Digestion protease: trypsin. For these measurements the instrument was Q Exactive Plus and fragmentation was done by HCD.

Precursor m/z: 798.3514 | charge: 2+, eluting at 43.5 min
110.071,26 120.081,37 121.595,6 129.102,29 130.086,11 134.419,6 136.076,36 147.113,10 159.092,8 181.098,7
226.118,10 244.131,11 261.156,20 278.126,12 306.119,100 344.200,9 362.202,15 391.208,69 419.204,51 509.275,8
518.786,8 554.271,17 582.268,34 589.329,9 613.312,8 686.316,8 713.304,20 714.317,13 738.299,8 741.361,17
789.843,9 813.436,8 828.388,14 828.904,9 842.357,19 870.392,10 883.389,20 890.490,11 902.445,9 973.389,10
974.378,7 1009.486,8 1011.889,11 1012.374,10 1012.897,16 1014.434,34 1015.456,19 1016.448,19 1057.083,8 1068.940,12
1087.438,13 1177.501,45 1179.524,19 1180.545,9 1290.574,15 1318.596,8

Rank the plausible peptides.
(pyro)-QGHIYMEMNFTNK (0.99)

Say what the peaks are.
110.071 imm H; 120.081 imm F; 129.102 y1-H2O; 130.086 y1-NH3; 136.076 imm Y; 147.113 y1; 244.131 y2-NH3; 261.156 y2; 278.126 a3; 306.119 b3; 344.200 y3-H2O; 362.202 y3; 391.208 a4; 419.204 b4; 509.275 y4; 554.271 a5; 582.268 b5; 713.304 b6; 714.317 y11++; 789.843 p-NH3++; 842.357 b7; 883.389 y7; 973.389 b8; 1014.434 y8; 1087.438 b9; 1177.501 y9; 1290.574 y10

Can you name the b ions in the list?
b3, b4, b5, b6, b7, b8 and b9.